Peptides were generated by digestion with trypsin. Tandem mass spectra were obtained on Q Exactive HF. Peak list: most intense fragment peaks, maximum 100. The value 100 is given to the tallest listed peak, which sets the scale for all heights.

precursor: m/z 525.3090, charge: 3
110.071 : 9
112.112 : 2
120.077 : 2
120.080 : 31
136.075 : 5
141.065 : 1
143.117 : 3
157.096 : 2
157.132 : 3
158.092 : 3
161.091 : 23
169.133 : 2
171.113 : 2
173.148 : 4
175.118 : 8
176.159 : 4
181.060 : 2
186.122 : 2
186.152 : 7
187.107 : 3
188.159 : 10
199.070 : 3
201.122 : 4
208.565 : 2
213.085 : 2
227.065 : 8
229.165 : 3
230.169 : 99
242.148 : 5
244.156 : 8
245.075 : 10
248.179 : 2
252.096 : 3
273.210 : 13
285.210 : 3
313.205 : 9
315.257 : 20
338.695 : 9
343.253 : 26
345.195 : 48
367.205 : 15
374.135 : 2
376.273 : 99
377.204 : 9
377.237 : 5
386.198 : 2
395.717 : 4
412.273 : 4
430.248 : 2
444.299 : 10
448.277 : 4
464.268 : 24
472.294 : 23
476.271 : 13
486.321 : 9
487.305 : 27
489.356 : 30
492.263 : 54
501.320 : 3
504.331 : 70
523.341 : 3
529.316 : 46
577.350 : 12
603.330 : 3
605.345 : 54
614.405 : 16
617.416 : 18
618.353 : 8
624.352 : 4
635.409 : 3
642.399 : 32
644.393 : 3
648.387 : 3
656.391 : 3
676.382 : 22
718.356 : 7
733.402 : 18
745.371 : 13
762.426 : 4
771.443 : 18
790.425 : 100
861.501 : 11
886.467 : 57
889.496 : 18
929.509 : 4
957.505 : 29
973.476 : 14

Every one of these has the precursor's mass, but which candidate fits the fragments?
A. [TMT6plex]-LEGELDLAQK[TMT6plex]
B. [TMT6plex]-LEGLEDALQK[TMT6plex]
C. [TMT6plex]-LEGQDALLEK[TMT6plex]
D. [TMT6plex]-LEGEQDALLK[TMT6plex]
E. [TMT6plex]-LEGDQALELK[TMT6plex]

Candidate B. In terms of matched b and y ions, the counts are 7 for A, 10 for B, 4 for C, 5 for D and 5 for E.

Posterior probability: 0.99
Peaks accounted for:
- y1, 376.273
- y2, 504.331
- y3, 617.416
- b1, 343.253
- b2, 472.294
- b3, 529.316
- b4, 642.399
- b5, 771.443
- b6, 886.467
- b7, 957.505
- y2-18, 486.321
- y2-17, 487.305
- y2-17^2, 244.156
- a1, 315.257
- a2, 444.299
- a3, 501.320
- a4, 614.405
- a7, 929.509
- intact tag, 230.169